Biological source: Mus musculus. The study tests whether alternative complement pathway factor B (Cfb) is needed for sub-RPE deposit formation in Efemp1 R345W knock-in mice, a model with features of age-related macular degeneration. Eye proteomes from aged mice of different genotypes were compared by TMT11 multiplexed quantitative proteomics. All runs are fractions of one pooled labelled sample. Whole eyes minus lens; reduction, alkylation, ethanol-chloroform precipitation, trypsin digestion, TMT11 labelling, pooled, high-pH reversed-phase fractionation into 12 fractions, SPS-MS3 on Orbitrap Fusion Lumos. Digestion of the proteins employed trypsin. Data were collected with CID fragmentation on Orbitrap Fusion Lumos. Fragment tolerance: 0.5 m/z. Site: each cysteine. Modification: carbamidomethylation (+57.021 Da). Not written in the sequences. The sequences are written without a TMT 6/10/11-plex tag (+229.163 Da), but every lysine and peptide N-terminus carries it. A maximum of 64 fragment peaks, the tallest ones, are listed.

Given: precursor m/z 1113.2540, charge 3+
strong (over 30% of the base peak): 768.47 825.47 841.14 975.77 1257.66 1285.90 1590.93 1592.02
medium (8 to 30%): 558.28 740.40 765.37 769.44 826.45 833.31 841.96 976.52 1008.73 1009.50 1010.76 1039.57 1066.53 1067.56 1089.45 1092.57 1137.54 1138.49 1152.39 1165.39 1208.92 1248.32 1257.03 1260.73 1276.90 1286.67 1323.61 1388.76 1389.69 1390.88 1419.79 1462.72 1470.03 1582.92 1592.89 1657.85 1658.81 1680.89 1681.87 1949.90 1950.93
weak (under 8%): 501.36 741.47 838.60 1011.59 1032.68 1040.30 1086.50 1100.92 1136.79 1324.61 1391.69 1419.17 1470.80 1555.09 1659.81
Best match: GLTGPIGPP[+15.9949]GPAGAPGDKGEAGPSGPP[+15.9949]GPTGAR (45%); or GLTGPIGPP[+15.9949]GPAGAPGDKGEAGP[+15.9949]SGPPGPTGAR (10%); or GLTGPIGPP[+15.9949]GPAGAPGDKGEAGPSGPPGP[+15.9949]TGAR (5%)
Measured neutral mass: 3336.740 Da
Ions assigned under the best match: y6 or b4 = 558.28, b6 or y8 = 768.47, b7 or y9 = 825.47, y26(3+) = 838.60, y16(2+) = 841.14, y19(2+) = 975.77, y11 = 1009.50, y21(2+) = 1039.57, y12 = 1066.53, y12 iso1 = 1067.56, b10 = 1092.57, b20(2+) = 1100.92, b21(2+) = 1136.79, y13 = 1137.54, y13 iso1 = 1138.49, y24(2+) = 1152.39, b22(2+) = 1165.39, y25(2+) = 1208.92, b24-18(2+) or y26-18(2+) = 1248.32, y26(2+) or b24(2+) = 1257.03, b12 = 1260.73, b25-18(2+) or y27-18(2+) = 1276.90, b25(2+) or y27(2+) = 1285.90, y15 = 1323.61, y15 iso1 = 1324.61, b14 = 1388.76, b14 iso1 = 1389.69, y29(2+) or b27(2+) = 1390.88, y31(2+) = 1470.03, b17 = 1657.85, b17 iso1 = 1658.81, y16 = 1680.89, y16 iso1 = 1681.87, y19 = 1949.90, y19 iso1 = 1950.93